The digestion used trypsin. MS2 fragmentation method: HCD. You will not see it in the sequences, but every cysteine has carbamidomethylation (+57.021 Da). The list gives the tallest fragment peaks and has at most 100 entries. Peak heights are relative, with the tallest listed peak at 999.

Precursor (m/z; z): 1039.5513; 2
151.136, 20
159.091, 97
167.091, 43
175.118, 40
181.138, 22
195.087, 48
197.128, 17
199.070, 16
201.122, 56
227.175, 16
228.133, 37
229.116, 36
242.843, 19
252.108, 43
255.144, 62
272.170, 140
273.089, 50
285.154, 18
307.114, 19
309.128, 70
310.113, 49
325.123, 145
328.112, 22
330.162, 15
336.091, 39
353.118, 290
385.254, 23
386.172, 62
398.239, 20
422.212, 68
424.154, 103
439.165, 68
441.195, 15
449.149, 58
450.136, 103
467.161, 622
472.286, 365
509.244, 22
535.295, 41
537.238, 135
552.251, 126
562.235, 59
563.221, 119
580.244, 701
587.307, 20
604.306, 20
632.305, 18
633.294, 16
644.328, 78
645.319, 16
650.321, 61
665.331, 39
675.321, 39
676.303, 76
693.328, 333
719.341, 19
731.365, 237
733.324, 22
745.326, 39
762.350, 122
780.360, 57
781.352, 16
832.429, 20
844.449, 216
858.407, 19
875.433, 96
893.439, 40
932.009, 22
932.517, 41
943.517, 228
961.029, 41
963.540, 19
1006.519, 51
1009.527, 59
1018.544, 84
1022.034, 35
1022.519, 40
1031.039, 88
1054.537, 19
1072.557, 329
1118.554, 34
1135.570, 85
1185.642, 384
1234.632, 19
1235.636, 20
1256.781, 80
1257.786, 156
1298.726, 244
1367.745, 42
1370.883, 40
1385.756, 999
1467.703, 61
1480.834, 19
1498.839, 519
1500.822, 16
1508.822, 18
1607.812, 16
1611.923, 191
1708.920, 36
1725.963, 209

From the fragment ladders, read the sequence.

Converting the precursor at m/z 1039.5513 (2+) to neutral mass gives 2077.088 Da.

Reading the y ions from the C-terminus, with water plus a proton (19.018) as the start:
y1 175.118: +156.100 = R
y2 272.170: +97.052 = P
y3 385.254: +113.084 = L/I
y4 472.286: +87.032 = S
y5 587.307: +115.021 = D
y6 644.328: +57.021 = G
y7 731.365: +87.037 = S
y8 844.449: +113.084 = L/I
y9 943.517: +99.068 = V
y10 1072.557: +129.040 = E
y11 1185.642: +113.085 = L/I
y12 1298.726: +113.084 = L/I
y13 1385.756: +87.030 = S
y14 1498.839: +113.083 = L/I
y15 1611.923: +113.084 = L/I
y16 1725.963: +114.040 = N
From the end of the y ladder to the whole peptide (MH+): 352.13 = a stretch of undetermined residues

The b ions, taken from the N-terminus, build up from a proton (1.007):
b ion 353.118: +352.111 = a stretch of undetermined residues
b ion 467.161: +114.043 = N
b ion 580.244: +113.083 = L/I
b ion 693.328: +113.084 = L/I
b ion 780.360: +87.032 = S
b ion 893.439: +113.079 = L/I
b ion 1006.519: +113.080 = L/I
b ion 1135.570: +129.051 = E
b ion 1234.632: +99.062 = V

Combined: (352.111 Da)NLLSLLEVLSGDSLPR. These steps give only the mass of each gap. Read L as L or I.

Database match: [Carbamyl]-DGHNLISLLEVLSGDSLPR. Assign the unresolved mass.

Gap 352.111 -> [Carbamyl]-DGH (352.113)
The whole peptide comes to 2077.080 Da, against 2077.088 measured.

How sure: almost certain
Fragment assignments:
| m/z | ion |
|---|---|
| 167.091 | internal-GH-CO |
| 175.118 | y1 |
| 195.087 | internal-GH |
| 201.122 | internal-IS |
| 227.175 | internal-LI |
| 228.133 | internal-NL |
| 229.116 | internal-EV |
| 252.108 | internal-HN |
| 255.144 | y2-NH3 |
| 272.170 | y2 |
| 309.128 | internal-GHN |
| 325.123 | a3 |
| 353.118 | b3 |
| 385.254 | y3 |
| 422.212 | internal-GHNL |
| 439.165 | a4 |
| 449.149 | b4-H2O |
| 450.136 | b4-NH3 |
| 467.161 | b4 |
| 472.286 | y4 |
| 552.251 | a5 |
| 562.235 | b5-H2O |
| 563.221 | b5-NH3 |
| 580.244 | b5 |
| 587.307 | y5 |
| 644.328 | y6 |
| 665.331 | a6 |
| 675.321 | b6-H2O |
| 676.303 | b6-NH3 |
| 693.328 | b6 |
| 731.365 | y7 |
| 762.350 | b7-H2O |
| 780.360 | b7 |
| 844.449 | y8 |
| 875.433 | b8-H2O |
| 893.439 | b8 |
| 932.009 | y17²⁺ |
| 932.517 | y17²⁺ 13C |
| 943.517 | y9 |
| 1006.519 | b9 |
| 1054.537 | y10-H2O |
| 1072.557 | y10 |
| 1135.570 | b10 |
| 1185.642 | y11 |
| 1234.632 | b11 |
| 1235.636 | b11 13C |
| 1298.726 | y12 |
| 1367.745 | y13-H2O |
| 1385.756 | y13 |
| 1480.834 | y14-H2O |
| 1498.839 | y14 |
| 1611.923 | y15 |
| 1725.963 | y16 |